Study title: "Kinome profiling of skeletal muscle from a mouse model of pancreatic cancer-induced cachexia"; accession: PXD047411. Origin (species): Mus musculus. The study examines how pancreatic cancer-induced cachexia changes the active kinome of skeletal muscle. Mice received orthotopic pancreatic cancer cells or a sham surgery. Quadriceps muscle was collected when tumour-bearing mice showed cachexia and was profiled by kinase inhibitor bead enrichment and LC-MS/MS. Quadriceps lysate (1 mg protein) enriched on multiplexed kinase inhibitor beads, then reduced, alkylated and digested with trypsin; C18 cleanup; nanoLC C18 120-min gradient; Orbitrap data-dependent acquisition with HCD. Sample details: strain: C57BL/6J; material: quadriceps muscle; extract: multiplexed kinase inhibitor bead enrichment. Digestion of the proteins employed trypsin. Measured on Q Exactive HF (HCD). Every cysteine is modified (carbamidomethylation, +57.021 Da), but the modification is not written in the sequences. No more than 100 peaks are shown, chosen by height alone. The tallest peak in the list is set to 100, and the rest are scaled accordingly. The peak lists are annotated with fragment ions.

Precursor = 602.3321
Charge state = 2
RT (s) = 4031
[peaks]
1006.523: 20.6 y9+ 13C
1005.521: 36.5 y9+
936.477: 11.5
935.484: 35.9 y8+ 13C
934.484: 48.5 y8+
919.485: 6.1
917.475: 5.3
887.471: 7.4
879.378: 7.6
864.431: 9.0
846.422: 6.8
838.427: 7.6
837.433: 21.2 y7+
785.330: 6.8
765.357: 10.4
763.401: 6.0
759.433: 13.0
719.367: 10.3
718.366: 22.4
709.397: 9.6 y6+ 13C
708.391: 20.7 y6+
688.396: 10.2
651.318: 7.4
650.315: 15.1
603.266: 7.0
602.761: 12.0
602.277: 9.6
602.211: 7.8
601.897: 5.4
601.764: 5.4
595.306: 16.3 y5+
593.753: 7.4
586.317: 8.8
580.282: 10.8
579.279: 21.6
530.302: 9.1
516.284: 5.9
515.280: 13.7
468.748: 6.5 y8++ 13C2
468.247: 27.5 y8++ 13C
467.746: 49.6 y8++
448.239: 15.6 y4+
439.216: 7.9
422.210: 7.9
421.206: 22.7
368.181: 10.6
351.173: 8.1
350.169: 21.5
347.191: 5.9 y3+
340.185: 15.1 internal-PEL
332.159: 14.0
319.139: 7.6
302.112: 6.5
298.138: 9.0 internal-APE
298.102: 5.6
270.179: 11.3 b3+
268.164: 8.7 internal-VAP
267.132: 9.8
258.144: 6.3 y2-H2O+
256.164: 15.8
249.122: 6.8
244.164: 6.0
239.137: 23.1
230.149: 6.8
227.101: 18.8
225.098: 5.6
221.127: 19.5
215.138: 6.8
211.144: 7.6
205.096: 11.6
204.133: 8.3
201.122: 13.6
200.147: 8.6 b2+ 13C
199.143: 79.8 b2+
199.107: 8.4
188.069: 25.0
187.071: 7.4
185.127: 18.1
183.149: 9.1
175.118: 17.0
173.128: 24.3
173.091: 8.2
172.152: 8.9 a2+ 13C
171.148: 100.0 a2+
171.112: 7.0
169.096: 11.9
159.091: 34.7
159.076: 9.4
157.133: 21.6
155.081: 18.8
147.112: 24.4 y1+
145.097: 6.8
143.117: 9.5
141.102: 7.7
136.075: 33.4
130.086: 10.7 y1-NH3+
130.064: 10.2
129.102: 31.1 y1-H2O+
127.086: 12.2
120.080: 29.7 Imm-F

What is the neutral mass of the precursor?
M = (m/z − 1.00728) × 2 = 1202.650 Da.

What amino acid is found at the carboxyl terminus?
It is lysine (K).

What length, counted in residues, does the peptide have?
Length: 11 residues.

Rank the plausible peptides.
VVAPELFTAEK (confidence 0.99)

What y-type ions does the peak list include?
y1, y3, y4, y5, y6, y7, y8 and y9.

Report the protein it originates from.
Glycogen debranching enzyme (Agl, F8VPN4), residues 1386 to 1396.